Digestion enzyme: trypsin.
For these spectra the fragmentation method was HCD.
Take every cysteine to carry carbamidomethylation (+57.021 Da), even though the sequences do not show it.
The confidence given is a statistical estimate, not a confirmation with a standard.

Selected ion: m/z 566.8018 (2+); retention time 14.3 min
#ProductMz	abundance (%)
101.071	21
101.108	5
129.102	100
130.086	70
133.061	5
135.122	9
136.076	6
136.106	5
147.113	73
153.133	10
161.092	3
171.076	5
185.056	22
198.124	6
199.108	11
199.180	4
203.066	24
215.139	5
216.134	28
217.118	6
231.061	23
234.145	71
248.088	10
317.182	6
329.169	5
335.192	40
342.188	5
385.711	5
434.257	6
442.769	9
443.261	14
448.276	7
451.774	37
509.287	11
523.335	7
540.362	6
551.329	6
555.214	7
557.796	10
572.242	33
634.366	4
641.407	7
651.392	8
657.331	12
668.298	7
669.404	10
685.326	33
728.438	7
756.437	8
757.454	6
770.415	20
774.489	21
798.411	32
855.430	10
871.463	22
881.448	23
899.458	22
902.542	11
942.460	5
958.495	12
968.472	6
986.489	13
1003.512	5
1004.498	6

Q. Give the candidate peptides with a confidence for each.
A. DDQGRILTSK 0.99

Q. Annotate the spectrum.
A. Q immonium at 101.071, K immonium at 101.108, y1-H2O at 129.102, y1-NH3 at 130.086, y1 at 147.113, a2 at 203.066, internal LT at 215.139, y2-H2O at 216.134, y2-NH3 at 217.118, b2 at 231.061, y2 at 234.145, y3-H2O at 317.182, y3 at 335.192, internal QGR at 342.188, y8-H2O++ at 442.769, y8-NH3++ at 443.261, y4 at 448.276, y8++ at 451.774, y9++ at 509.287, b5-NH3 at 555.214, p-H2O++ at 557.796, b5 at 572.242, a6 at 657.331, b6-NH3 at 668.298, b6 at 685.326, y7-NH3 at 757.454, a7 at 770.415, y7 at 774.489, b7 at 798.411, a8 at 871.463, b8-H2O at 881.448, b8 at 899.458, y8 at 902.542, a9 at 958.495, b9-H2O at 968.472, b9 at 986.489

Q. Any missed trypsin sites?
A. Total missed: 1 (after R5).